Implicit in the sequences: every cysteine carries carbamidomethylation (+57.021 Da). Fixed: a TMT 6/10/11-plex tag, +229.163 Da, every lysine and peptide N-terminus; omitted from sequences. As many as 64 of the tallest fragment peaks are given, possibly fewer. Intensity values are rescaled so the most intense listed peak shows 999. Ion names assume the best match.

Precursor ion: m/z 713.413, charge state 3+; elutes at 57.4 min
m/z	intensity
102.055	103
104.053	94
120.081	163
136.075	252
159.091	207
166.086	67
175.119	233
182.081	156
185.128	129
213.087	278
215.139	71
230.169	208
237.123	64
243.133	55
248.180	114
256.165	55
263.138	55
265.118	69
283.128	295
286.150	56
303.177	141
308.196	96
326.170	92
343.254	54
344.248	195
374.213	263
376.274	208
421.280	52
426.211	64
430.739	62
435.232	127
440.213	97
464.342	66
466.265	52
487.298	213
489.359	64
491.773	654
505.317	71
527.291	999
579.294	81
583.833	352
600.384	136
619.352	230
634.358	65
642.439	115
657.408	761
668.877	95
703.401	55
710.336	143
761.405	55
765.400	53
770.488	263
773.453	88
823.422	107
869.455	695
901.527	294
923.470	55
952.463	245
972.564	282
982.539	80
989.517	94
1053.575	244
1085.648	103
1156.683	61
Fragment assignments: 175.119: y1 +R, 303.177: y2 +Q, 374.213: y3 +A, 487.298: y4 +L, 600.384: y5 +L, 657.408: y6 +G, 770.488: y7 +L, 901.527: y8 +M, 972.564: y9 +A, 1085.648: y10 +L, 1156.683: y11 +A, 869.455: b7, 982.539: b8 +L, 1053.575: b9 +A, 286.150: y2-NH3, 256.165: int ALA, 326.170: int PDL, 104.053: immonium M, 230.169: intact tag
Match: AIAGDPDLALAMLGLLAQR, 0.99
Formula: C92[13C]4H165N24[15N]O27S
Theoretical neutral mass: 2137.2132 Da
Matched intensity: 39%
From protein: Crp/Fnr family transcriptional regulator (DQK91_03905, A0A6P1ZN33)

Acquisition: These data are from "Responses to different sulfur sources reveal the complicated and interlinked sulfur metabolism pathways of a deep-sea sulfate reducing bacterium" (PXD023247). The specimen is from Oceanidesulfovibrio marinus. Conditions of this sample: run type: fraction series; strain: CS1; material: cells. The protease used was trypsin. Which instrument and fragmentation? Q Exactive Plus and HCD.